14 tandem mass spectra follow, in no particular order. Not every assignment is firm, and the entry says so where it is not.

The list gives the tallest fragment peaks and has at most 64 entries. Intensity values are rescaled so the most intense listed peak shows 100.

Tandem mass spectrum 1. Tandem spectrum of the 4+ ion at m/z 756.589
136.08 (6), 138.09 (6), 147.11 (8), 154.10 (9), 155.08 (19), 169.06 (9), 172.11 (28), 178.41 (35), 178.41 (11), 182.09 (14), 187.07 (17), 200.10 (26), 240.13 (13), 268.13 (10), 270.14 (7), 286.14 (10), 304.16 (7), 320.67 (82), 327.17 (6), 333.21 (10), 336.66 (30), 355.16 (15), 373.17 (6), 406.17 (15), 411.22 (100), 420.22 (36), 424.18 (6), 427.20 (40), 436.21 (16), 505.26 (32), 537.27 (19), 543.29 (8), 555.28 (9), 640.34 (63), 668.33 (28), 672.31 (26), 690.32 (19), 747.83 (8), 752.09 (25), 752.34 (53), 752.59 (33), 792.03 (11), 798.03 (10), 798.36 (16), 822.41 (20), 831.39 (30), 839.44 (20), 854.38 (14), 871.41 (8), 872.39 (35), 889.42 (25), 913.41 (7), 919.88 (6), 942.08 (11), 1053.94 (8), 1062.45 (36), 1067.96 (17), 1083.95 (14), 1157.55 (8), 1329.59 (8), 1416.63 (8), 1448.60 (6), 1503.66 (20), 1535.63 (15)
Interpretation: none found
Neutral mass: 3022.327 Da

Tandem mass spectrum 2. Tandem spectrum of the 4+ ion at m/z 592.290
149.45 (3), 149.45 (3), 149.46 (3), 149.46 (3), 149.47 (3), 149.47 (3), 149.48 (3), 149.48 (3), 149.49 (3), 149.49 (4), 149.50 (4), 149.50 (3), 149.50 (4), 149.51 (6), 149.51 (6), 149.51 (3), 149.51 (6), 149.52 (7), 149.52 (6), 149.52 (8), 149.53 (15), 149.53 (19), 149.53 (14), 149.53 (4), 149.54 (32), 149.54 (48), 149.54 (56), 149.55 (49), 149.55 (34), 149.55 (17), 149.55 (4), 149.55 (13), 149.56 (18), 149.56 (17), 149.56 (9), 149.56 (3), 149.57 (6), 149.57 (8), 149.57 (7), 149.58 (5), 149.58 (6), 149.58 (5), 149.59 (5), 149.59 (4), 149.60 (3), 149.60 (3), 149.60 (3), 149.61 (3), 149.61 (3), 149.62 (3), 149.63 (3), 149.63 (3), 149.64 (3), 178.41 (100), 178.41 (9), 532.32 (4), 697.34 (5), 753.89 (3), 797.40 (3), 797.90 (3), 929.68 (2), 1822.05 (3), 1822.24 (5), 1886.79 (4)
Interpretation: SPVSELC(+57.02)SLNINMHHDPFLR
Match confidence: 60%
Other contenders: other, probability 40%
Neutral mass: 2365.131 Da
Explained peaks:
532.32  y4
697.34  y11(2+)
753.89  y12(2+)
797.40  y13(2+)
797.90  y13(2+) isotope

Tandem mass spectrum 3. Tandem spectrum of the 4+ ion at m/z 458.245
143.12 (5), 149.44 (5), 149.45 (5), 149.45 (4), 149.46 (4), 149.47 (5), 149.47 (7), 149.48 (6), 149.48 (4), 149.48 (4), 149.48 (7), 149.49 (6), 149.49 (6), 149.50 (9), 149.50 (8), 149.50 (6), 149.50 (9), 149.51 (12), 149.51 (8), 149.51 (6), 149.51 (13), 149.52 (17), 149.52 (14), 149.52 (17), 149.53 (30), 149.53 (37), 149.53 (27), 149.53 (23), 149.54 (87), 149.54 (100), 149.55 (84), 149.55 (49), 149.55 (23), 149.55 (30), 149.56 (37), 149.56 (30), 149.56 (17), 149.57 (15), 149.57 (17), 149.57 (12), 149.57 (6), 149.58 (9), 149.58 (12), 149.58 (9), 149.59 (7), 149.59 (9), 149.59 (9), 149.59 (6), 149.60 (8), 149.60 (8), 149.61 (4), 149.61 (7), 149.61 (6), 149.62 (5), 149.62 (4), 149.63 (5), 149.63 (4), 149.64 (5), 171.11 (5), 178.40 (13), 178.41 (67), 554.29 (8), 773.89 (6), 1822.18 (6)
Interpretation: unidentified
Neutral mass: 1828.951 Da

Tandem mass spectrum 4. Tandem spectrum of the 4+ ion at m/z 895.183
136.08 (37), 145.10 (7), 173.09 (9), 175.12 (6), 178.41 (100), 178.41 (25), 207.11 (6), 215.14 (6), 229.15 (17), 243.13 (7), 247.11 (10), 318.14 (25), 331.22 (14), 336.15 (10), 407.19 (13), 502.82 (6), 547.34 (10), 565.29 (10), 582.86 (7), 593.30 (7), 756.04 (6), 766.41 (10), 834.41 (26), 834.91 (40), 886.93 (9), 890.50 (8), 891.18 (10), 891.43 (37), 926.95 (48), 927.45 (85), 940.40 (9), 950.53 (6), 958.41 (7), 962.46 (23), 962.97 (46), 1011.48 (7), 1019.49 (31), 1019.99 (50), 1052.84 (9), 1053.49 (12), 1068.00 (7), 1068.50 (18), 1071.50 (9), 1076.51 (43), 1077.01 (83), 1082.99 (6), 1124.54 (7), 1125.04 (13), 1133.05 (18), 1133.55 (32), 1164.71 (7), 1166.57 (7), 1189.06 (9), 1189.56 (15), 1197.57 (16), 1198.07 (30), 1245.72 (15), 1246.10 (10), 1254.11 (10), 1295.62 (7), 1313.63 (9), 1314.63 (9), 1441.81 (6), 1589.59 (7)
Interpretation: ATYATSDFTLLELNNAANPAFNLFWAGW(+31.99)DRR
Match confidence: 40%
Other contenders: ATYATSDFTLLELNNAANPAFNLFW(+31.99)AGWDRR, probability 40%; other, probability 20%
The doubt is over which residue is modified.
Neutral mass: 3576.703 Da
Explained peaks, taking the likeliest candidate:
136.08  immonium Y
145.10  a2
173.09  b2
175.12  y1
318.14  b3-18
331.22  y2
336.15  b3
407.19  b4
834.41  y13(2+)
834.91  y13(2+) isotope
891.43  y14(2+)
926.95  y15(2+)
927.45  y15(2+) isotope
940.40  b9-18
958.41  b9
962.46  y16(2+)
962.97  y16(2+) isotope
1019.49  y17(2+)
1019.99  y17(2+) isotope
1053.49  b10-18
1068.00  y18-17(2+)
1071.50  b10
1076.51  y18(2+)
1077.01  y18(2+) isotope
1124.54  y19-17(2+)
1125.04  y19-17(2+) isotope
1133.05  y19(2+)
1133.55  y19(2+) isotope
1166.57  b11-18
1189.06  y20-17(2+)
1189.56  y20-17(2+) isotope
1197.57  y20(2+)
1198.07  y20(2+) isotope
1254.11  y21(2+)
1295.62  b12-18
1313.63  b12
1314.63  b12 isotope

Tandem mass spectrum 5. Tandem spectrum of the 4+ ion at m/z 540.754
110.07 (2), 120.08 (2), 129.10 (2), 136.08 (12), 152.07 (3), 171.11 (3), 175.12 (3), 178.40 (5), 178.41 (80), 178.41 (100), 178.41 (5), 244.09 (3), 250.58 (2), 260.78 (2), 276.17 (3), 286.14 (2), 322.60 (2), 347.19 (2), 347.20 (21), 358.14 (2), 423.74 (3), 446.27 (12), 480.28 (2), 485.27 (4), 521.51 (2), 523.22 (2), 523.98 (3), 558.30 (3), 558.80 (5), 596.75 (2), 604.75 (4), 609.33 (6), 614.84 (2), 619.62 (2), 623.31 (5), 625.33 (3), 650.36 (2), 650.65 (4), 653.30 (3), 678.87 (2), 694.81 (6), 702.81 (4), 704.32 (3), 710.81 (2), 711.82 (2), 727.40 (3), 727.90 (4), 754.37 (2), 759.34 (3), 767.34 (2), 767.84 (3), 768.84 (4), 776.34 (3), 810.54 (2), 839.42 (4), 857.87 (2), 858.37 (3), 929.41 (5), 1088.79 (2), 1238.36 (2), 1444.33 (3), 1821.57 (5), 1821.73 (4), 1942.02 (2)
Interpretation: unassigned
Neutral mass: 2158.987 Da

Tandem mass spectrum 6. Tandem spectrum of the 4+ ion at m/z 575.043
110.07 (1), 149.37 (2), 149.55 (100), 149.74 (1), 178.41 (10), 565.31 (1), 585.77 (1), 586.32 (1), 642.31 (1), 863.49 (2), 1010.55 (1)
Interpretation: PSENHPLHNSGLLSLDPVQDK
Match confidence: 60%
Other contenders: other, probability 40%
Neutral mass: 2296.143 Da
Explained peaks:
110.07  immonium H
585.77  b11(2+)
586.32  y5
642.31  b12(2+)

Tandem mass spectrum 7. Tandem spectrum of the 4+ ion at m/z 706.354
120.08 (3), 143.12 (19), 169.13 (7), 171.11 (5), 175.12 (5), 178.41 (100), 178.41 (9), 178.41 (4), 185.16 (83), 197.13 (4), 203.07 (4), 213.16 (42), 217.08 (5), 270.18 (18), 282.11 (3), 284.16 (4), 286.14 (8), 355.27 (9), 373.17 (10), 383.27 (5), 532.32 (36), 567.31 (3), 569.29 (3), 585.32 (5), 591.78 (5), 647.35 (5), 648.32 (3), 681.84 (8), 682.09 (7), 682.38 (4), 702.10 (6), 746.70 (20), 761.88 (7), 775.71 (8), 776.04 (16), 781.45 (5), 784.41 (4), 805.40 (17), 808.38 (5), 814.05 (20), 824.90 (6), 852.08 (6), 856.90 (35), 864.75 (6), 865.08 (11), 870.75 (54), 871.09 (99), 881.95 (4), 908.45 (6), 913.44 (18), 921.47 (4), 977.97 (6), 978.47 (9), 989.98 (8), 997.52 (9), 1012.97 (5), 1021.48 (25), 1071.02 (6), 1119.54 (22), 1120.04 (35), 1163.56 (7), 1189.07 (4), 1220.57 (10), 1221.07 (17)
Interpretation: VLGIDSPVSELCSLNINM(+15.99)HHDPFLR
Match confidence: 99%
Modifications: oxidation on M18; Calculated monoisotopic mass: 2821.3891 Da; Bond coverage: 20 of 24; Source protein: DmX-like protein 1 (DMXL1, Q9Y485); Neutral mass: 2821.387 Da
Explained peaks:
120.08  immonium F
143.12  internal LG-28
169.13  internal PV-28
171.11  internal LG
175.12  y1
185.16  a2
197.13  internal PV
203.07  internal DS
213.16  b2
217.08  internal SE
270.18  b3
284.16  internal SPV
286.14  internal GID
355.27  a4
373.17  internal GIDS
383.27  b4
532.32  y4
567.31  b6-18
585.32  b6
591.78  y9(2+)
647.35  y5
648.32  y10(2+)
682.38  b7
702.10  prec-17(4+)
746.70  y19(3+)
761.88  y12(2+)
775.71  y20(3+)
776.04  y20(3+) isotope
781.45  b8
784.41  y6
805.40  y13(2+)
814.05  y21(3+)
824.90  y14-64(2+)
856.90  y14(2+)
870.75  y23(3+)
871.09  y23(3+) isotope
908.45  y24(3+)
913.44  y15(2+)
921.47  y7
977.97  y16(2+)
978.47  y16(2+) isotope
997.52  b10
1012.97  y17-17(2+)
1021.48  y17(2+)
1071.02  y18(2+)
1119.54  y19(2+)
1120.04  y19(2+) isotope
1220.57  y21(2+)
1221.07  y21(2+) isotope

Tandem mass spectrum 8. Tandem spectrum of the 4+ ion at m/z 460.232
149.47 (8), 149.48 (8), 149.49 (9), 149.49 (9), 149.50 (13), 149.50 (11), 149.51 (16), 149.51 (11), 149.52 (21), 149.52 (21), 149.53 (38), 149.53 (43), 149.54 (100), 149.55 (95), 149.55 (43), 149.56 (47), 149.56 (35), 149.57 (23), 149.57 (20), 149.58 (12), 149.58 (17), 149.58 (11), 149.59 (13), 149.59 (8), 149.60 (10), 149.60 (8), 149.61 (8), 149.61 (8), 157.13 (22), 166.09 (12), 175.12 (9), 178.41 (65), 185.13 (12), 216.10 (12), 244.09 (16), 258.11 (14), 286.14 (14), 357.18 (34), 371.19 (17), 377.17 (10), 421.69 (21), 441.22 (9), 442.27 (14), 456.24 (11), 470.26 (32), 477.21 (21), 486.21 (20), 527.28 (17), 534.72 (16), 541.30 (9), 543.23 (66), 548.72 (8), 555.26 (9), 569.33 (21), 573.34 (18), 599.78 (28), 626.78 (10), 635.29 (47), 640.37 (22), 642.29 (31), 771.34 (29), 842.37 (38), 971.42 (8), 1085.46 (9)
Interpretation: IAGEVVALNEAESNHER
Match confidence: 99%
Modifications: none; Calculated monoisotopic mass: 1836.8966 Da; Bond coverage: 13 of 16; Source protein: DmX-like protein 1 (DMXL1, Q9Y485); Neutral mass: 1836.899 Da; Specificity: one end was not made by the enzyme
Explained peaks:
157.13  a2
175.12  y1
185.13  b2
258.11  internal AGE
286.14  internal GEV
357.18  internal LNE
371.19  b4
377.17  y6-18(2+)
421.69  y7(2+)
441.22  y3
442.27  a5
470.26  b5
477.21  y8-18(2+)
486.21  y8(2+)
534.72  y9-17(2+)
543.23  y9(2+)
555.26  y4
569.33  b6
599.78  y10(2+)
626.78  y11-17(2+)
635.29  y11(2+)
640.37  b7
642.29  y5
771.34  y6
842.37  y7
971.42  y8
1085.46  y9

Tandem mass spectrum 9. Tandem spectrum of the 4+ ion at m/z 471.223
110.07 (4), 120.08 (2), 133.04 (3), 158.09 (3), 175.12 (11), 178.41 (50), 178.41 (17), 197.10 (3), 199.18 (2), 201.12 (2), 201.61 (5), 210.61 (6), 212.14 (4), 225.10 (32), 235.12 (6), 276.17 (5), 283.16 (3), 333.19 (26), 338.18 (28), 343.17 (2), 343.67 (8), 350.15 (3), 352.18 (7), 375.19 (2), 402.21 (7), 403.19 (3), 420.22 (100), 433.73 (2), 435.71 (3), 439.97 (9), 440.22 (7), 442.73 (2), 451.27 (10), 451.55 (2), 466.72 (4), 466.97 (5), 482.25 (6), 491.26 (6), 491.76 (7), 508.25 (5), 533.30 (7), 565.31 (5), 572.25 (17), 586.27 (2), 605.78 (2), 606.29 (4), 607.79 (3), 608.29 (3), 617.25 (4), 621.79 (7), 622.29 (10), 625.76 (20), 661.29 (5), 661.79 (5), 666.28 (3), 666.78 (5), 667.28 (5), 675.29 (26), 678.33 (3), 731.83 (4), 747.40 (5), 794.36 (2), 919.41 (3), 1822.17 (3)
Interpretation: SHLLNC(+57.02)C(+57.02)P(+15.99)HDVLSGTR
Match confidence: 70%
Other contenders: other, probability 30%
Neutral mass: 1880.863 Da
Explained peaks:
110.07  immonium H
133.04  immonium C(cam)
158.09  y1-17
175.12  y1
197.10  a2
201.12  internal LS
201.61  y4-18(2+)
210.61  y4(2+)
225.10  b2
276.17  y2
283.16  b5(2+)
333.19  y3
338.18  b3
402.21  y4-18
403.19  y4-17
420.22  y4
433.73  y8-18(2+)
442.73  y8(2+)
451.27  b4
466.72  prec-18(4+)
466.97  prec-17(4+)
533.30  y5
565.31  b5
625.76  b10(2+)
666.28  b11-18(2+)
666.78  b11-17(2+)
667.28  b11-17(2+) isotope
675.29  b11(2+)
731.83  b12(2+)
747.40  y7

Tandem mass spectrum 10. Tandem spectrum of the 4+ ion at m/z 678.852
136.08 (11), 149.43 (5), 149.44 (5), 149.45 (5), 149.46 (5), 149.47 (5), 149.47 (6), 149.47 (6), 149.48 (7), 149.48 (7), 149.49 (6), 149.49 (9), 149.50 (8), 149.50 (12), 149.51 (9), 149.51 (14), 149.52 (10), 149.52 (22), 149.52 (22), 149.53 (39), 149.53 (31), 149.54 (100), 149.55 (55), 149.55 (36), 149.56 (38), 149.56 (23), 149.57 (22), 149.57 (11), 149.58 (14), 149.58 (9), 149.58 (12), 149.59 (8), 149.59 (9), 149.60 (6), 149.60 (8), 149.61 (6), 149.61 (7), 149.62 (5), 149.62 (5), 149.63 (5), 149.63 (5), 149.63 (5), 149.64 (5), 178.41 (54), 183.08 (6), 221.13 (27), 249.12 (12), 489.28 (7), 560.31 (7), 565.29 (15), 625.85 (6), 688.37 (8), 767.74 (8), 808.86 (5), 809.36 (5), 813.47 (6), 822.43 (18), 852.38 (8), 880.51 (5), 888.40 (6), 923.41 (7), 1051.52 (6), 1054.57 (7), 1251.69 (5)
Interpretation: unidentified
Neutral mass: 2711.379 Da

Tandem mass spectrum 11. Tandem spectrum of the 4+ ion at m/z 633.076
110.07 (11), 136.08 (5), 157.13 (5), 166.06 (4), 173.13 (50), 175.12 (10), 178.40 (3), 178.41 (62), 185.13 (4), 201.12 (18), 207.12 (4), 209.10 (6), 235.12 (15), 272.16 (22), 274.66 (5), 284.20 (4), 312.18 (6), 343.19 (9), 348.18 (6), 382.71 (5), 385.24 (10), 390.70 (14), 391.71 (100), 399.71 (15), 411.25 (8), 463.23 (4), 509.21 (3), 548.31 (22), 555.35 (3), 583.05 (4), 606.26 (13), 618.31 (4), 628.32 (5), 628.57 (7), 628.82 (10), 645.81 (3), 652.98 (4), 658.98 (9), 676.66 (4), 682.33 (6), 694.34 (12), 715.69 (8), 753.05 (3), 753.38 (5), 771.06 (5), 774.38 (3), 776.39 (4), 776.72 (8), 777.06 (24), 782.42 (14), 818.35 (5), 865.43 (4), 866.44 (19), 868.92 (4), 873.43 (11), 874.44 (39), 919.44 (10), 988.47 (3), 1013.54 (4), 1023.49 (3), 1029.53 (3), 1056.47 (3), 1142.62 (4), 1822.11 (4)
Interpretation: no confident match
Neutral mass: 2528.275 Da

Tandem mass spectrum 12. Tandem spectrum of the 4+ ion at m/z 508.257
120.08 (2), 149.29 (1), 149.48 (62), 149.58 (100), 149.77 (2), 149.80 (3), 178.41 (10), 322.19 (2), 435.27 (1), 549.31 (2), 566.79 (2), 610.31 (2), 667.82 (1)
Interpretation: HAIINFDSPPHPDIQSNK
Match confidence: 90%
Modifications: none; Calculated monoisotopic mass: 2029.0017 Da; Bond coverage: 6 of 17; Source protein: DmX-like protein 1 (DMXL1, Q9Y485); Neutral mass: 2028.999 Da; Specificity: one end was not made by the enzyme
Explained peaks:
120.08  immonium F
322.19  b3
435.27  b4
549.31  b5
566.79  y10(2+)
610.31  y11(2+)
667.82  y12(2+)

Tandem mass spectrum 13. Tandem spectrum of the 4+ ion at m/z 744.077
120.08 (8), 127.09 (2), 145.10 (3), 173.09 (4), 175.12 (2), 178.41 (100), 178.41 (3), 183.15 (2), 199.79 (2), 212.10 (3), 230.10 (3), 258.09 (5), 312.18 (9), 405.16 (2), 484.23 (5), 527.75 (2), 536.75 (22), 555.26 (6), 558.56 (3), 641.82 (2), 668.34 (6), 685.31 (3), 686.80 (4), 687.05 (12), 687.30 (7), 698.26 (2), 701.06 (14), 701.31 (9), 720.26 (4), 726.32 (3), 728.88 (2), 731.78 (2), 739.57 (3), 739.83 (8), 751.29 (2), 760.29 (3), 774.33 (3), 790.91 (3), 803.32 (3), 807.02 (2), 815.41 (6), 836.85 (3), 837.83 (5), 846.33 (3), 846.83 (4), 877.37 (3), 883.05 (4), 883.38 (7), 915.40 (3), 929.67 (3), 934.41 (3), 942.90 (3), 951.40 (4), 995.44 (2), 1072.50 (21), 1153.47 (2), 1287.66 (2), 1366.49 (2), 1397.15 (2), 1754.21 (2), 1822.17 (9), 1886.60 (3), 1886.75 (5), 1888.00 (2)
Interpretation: ATGPPTEC(+57.02)M(+15.99)RDENESPIPC(+57.02)FLAGDHR
Match confidence: 65%
Other contenders: ATGP(+15.99)PTEC(+57.02)MRDENESPIPC(+57.02)FLAGDHR, probability 10%; ATGPP(+15.99)TEC(+57.02)MRDENESPIPC(+57.02)FLAGDHR, probability 10%
The doubt is over which residue is modified.
Source protein: Peroxidasin homolog (PXDN, Q92626); Neutral mass: 2972.279 Da
Explained peaks, taking the likeliest candidate:
120.08  immonium F
145.10  a2
173.09  b2
175.12  y1
212.10  b3-18
312.18  y2
405.16  internal PC(+57.02)F
484.23  y4
527.75  y9-18(2+)
536.75  y9(2+)
555.26  y5
641.82  y11(2+)
668.34  y6
686.80  y23(4+)
687.05  y23(4+) isotope
687.30  y23(4+) 2nd isotope
701.06  y24(4+)
701.31  y24(4+) isotope
726.32  y25(4+)
739.57  prec-18(4+)
739.83  prec-17(4+)
815.41  y7
846.33  b15(2+)
846.83  b15(2+) isotope
883.05  y22(3+)
883.38  y22(3+) isotope
915.40  y23(3+)
934.41  y24(3+)
942.90  b17-17(2+)
951.40  b17(2+)
1072.50  y9
1153.47  b20(2+)

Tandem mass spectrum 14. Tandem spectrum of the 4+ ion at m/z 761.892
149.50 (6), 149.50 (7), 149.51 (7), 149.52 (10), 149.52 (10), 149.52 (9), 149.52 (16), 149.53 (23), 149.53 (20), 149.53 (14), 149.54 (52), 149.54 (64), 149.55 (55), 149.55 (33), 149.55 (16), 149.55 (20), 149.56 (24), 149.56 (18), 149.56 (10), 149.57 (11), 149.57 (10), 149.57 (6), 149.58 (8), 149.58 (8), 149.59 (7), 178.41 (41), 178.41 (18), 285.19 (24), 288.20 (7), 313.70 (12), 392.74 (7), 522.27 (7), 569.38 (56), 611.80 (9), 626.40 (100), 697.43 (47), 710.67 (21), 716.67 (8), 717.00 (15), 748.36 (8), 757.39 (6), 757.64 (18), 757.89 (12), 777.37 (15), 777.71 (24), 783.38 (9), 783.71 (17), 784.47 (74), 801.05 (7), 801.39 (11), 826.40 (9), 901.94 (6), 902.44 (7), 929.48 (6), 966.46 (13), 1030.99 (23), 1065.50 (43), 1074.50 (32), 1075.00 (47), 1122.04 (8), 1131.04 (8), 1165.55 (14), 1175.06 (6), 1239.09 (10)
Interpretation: LEIHGGPPQNYIASH(+15.99)TAEESLSAGPAILR
Match confidence: 20%
Other contenders: LEIHGGP(+15.99)PQNYIASHTAEESLSAGPAILR, probability 5%; LEIHGGPP(+15.99)QNYIASHTAEESLSAGPAILR, probability 5%; other, probability 70%
The doubt is over which residue is modified.
Neutral mass: 3043.539 Da
Explained peaks, taking the likeliest candidate:
285.19  y5(2+)
288.20  y2
313.70  y6(2+)
392.74  y8(2+)
522.27  b10(2+)
569.38  y5
626.40  y6
697.43  y7
716.67  b20(3+)
717.00  b20(3+) isotope
757.39  prec-18(4+)
757.64  prec-17(4+)
757.89  prec-17(4+) isotope
783.38  b22(3+)
783.71  b22(3+) isotope
784.47  y8
901.94  b17(2+)
902.44  b17(2+) isotope
929.48  b9
966.46  b18(2+)
1030.99  b19(2+)
1065.50  b20-18(2+)
1074.50  b20(2+)
1075.00  b20(2+) isotope
1122.04  b21-18(2+)
1131.04  b21(2+)
1165.55  b22-18(2+)

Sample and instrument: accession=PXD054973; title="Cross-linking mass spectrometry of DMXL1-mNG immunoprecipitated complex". Sample source (organism): Homo sapiens. Cross-linking mass spectrometry was used to capture protein interactions within the DMXL1 complex, which relates to V-ATPase. DMXL1 tagged with mNeonGreen was affinity-purified from U2OS cells and the immune complexes were cross-linked on beads with DSSO. Anti-mNG nanobody bead immunoprecipitation, on-bead DSSO cross-linking, LysC/trypsin digestion, SCX fractionation into 11 pooled fractions plus unfractionated; C18 90-min gradient, Orbitrap Fusion Lumos with FAIMS Pro, stepped HCD MS2. Sample conditions: strain: U2OS; material: cells; genotype: DMXL1-mNeonGreen tagged; extract: anti-mNeonGreen immunoprecipitate, DSSO cross-linked peptides. Proteins were subjected to digestion with trypsin. The spectra come from Orbitrap Fusion Lumos, and fragmentation was by HCD.